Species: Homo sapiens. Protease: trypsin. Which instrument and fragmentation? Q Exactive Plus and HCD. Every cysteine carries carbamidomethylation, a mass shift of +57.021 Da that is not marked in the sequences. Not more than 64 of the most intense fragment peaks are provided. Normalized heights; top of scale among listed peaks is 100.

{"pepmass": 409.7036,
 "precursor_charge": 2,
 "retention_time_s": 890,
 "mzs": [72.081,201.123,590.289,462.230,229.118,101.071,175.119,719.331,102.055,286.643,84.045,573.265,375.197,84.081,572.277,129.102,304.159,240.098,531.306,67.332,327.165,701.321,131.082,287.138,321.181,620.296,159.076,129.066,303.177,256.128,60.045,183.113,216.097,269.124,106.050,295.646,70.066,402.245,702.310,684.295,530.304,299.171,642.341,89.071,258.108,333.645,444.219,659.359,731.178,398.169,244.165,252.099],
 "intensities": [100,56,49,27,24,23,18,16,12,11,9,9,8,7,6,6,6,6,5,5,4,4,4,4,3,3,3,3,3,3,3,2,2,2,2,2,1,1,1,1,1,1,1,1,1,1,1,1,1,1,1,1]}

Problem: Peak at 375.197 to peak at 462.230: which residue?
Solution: A difference of 87.033 is observed; it matches serine (S), residue mass 87.032.

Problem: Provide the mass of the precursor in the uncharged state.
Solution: M = (m/z − 1.00728) × 2 = 817.393 Da.

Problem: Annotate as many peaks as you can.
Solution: {"175.119": "y1", "304.159": "y2", "375.197": "y3", "462.230": "y4", "590.289": "y5", "295.646": "y5++", "719.331": "y6", "229.118": "b2", "287.138": "y2-NH3", "444.219": "y4-H2O", "572.277": "y5-H2O", "573.265": "y5-NH3", "286.643": "y5-H2O++", "701.321": "y6-H2O", "702.310": "y6-NH3", "201.123": "a2", "131.082": "SA-CO internal", "159.076": "SA internal", "216.097": "QS internal", "240.098": "EQ-H2O internal", "258.108": "EQ internal", "60.045": "Imm-S", "72.081": "Imm-V", "84.045": "Imm-E-H2O", "101.071": "Imm-Q", "102.055": "Imm-E"}

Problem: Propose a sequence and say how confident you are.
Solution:
* VEQSAER: high

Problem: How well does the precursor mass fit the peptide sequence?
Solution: The theoretical value, m/z 409.7038, yields a relative error of -0.4 ppm.